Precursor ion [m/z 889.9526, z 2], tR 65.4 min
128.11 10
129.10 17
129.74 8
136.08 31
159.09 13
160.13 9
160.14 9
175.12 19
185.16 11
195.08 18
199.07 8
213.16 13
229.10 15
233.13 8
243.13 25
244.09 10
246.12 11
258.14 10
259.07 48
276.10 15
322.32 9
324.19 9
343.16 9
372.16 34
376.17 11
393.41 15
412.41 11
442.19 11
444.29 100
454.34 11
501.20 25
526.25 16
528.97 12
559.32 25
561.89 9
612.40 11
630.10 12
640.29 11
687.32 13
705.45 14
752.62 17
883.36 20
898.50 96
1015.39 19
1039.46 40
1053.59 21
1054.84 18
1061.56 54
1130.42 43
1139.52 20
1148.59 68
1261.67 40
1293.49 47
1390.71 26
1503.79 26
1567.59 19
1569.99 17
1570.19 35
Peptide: QM[Oxidation]LELSYPLEN[Deamidated]GIVR, confident, 99%
Chemical formula: C78H127N19O26S
Precursor mass error: -0.8 ppm
Intensity explained: 50%
Bond coverage: 9 of 14
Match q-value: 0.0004
Neutral mass: 1777.891 Da
Order taken from the database: Q1-M2, P8-E10, G12-V14
Labelled peaks: 136.08: Imm-Y, 175.12: y1, 185.16: internal IV-28, 213.16: internal IV, 243.13: internal LE, 259.07: b2-17, 276.10: b2, 372.16: b3-17, 444.29: y4, 501.20: b4-17, 559.32: y5, 898.50: y8, 1061.56: y9, 1148.59: y10, 1261.67: y11, 1390.71: y12, 1503.79: y13

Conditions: Origin (species): Schistosoma mansoni. Conditions of this sample: material: esophageal fragment of adult worm; time: adult, 45 days after mouse infection. Digestion enzyme: trypsin. Recorded on Q Exactive HF.